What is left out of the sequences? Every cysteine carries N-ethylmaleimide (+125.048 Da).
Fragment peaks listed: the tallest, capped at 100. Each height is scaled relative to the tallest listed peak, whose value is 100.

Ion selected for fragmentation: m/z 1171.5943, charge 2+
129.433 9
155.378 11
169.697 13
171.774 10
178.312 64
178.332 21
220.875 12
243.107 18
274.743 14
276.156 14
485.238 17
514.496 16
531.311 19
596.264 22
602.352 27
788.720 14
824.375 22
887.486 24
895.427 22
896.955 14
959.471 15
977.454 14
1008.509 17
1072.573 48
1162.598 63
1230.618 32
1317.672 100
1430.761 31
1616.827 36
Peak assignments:
NQ internal: 243.107
y2: 276.156
b4: 485.238
y5: 531.311
b5-NH3: 596.264
y6: 602.352
b7-NH3: 824.375
y9: 887.486
b8-NH3: 895.427
b9-NH3: 1008.509
y11: 1072.573
parent-H2O^2+: 1162.598
y13: 1230.618
y14: 1317.672
y15: 1430.761
y17: 1616.827
Matches: {"QLENQLDALSSAGQADVAAAIEK": "90%"}
Mods: none
Formula: C98H164N28O38
Matched intensity: 69%
Bonds covered: 10 of 22
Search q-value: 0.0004
Protein: BY PROTMAP: gi|472587622|gb|EMS25118.1| kinesin family member 4/7/21/27 [Rhodosporidium toruloides NP11] gi|647398671|emb|CDR42794.1| RHTO0S07e04192g1_1 [Rhodosporidium toruloides] (FGENESH: predicted gene_7.112, A0A0K3CKY8)
Neutral mass: 2341.174 Da
Order not shown by the fragments: Q1-N4, Q5-L6, D7-A8, S11-A12, G13-Q14, A15-V17, A19-I21, E22-K23

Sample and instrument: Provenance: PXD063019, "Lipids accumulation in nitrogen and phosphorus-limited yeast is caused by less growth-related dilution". The study's record names Yarrowia lipolytica and Rhodotorula toruloides. Recorded for this sample: strain: IFO0880; material: cells; method: label-free data-dependent acquisition, Orbitrap Fusion Lumos. Digestion protease: trypsin. Fragmentation technique: HCD.